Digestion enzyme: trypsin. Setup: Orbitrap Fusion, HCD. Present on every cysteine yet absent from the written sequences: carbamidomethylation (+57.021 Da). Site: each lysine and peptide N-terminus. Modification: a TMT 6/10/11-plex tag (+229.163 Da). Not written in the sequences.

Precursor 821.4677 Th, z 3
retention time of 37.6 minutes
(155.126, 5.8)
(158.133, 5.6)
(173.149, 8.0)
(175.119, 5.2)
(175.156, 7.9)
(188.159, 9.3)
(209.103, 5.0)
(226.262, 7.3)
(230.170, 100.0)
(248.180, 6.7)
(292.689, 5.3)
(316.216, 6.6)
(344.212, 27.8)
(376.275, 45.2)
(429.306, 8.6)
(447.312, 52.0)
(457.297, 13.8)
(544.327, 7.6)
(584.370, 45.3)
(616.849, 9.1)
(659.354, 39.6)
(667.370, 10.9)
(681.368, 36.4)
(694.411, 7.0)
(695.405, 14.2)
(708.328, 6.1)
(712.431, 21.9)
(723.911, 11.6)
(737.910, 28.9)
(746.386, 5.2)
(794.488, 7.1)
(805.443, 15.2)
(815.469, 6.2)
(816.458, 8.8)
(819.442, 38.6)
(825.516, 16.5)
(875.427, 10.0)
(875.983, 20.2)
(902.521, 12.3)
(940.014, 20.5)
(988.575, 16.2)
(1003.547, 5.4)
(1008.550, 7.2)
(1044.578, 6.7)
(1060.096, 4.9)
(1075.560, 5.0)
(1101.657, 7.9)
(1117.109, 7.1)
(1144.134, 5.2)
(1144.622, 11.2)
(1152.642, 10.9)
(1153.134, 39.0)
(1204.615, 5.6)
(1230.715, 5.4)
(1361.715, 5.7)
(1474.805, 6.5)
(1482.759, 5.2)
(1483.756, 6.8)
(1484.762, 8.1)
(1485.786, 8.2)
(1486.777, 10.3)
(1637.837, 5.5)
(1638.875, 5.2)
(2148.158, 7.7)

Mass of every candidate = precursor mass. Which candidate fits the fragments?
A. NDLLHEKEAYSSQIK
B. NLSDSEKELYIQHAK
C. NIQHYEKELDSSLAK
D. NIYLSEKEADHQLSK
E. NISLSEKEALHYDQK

It's B: NLSDSEKELYIQHAK. The counts of b and y ions that match are 3 for A, 28 for B, 7 for C, 5 for D and 6 for E.

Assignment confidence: 99%
Peaks accounted for:
376.275 y1
447.312 y2
584.370 y3
292.689 y3(2+)
712.431 y4
825.516 y5
988.575 y6
1101.657 y7
1230.715 y8
794.488 y9(2+)
902.521 y11(2+)
1003.547 y13(2+)
1060.096 y14(2+)
344.212 b1
457.297 b2
544.327 b3
659.354 b4
746.386 b5
875.427 b6
616.849 b7(2+)
1361.715 b8
681.368 b8(2+)
1474.805 b9
737.910 b9(2+)
819.442 b10(2+)
875.983 b11(2+)
940.014 b12(2+)
1008.550 b13(2+)
695.405 y4-NH3
316.216 a1
429.306 a2
815.469 parent-H2O(3+)
209.103 internal HA
230.170 cleaved tag